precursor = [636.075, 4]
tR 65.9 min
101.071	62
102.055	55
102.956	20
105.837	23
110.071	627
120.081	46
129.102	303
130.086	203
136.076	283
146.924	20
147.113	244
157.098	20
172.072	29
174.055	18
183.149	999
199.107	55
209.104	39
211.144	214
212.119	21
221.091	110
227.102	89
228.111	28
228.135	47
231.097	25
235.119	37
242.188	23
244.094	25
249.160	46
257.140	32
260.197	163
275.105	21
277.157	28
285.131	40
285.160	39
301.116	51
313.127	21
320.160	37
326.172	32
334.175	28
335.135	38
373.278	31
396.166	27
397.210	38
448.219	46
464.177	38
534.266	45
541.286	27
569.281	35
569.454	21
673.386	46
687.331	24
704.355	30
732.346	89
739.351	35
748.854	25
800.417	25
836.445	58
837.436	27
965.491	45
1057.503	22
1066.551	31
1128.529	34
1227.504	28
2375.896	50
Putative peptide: PIYGVQFHPEVAHTEYGNEILK
Certainty: 0.90
Matched intensity: 85%
Cleavages seen: 10 of 21
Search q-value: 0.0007
Taxon: Methanocaldococcus jannaschii
Annotation:
101.071	62 "Q immonium"
102.055	55 "E immonium"
102.956	20 "?"
105.837	23 "?"
110.071	627 "H immonium"
120.081	46 "F immonium"
129.102	303 "y1-18"
130.086	203 "y1-17"
136.076	283 "Y immonium"
146.924	20 "?"
147.113	244 "y1"
157.098	20 "internal GV"
172.072	29 "internal GN"
174.055	18 "?"
183.149	999 "a2"
199.107	55 "internal PE-28"
209.104	39 "internal AH"
211.144	214 "b2"
212.119	21 "?"
221.091	110 "internal YG"
227.102	89 "internal PE"
228.111	28 "?"
228.135	47 "internal VQ"
231.097	25 "internal TE"
235.119	37 "internal HP"
242.188	23 "y2-18"
244.094	25 "internal NE"
249.160	46 "?"
257.140	32 "?"
260.197	163 "y2"
275.105	21 "?"
277.157	28 "?"
285.131	40 "?"
285.160	39 "?"
301.116	51 "internal GNE"
313.127	21 "?"
320.160	37 "internal YGV"
326.172	32 "internal PEV"
334.175	28 "internal IYG"
335.135	38 "internal YGN"
373.278	31 "y3"
396.166	27 "?"
397.210	38 "internal PEVA"
448.219	46 "internal YGVQ"
464.177	38 "internal EYGN"
534.266	45 "internal PEVAH"
541.286	27 "?"
569.281	35 "b15^3+"
569.454	21 "?"
673.386	46 "y6"
687.331	24 "?"
704.355	30 "y18^3+"
732.346	89 "?"
739.351	35 "?"
748.854	25 "?"
800.417	25 "y14^2+"
836.445	58 "y7"
837.436	27 "?"
965.491	45 "y8"
1057.503	22 "?"
1066.551	31 "y9"
1128.529	34 "?"
1227.504	28 "?"
2375.896	50 "?"

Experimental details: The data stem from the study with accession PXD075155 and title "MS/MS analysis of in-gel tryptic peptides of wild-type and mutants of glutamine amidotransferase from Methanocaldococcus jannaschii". In terms of species, the sample is from Methanocaldococcus jannaschii. The study asks which residues near Asn109 catalyse its conversion to a stable succinimide in Methanocaldococcus jannaschii glutamine amidotransferase (MjGATase). Wild-type and single and double point-mutant proteins were purified, digested in-gel with trypsin and analysed by LC-MS/MS. The goal was to measure the proportions of intact Asn109, succinimide and Asp/isoAsp forms. Conditions of this sample: material: purified recombinant glutamine amidotransferase, in-gel tryptic peptides; genotype: D110N substitution. Digested with trypsin. The instrument in this experiment was Q Exactive HF.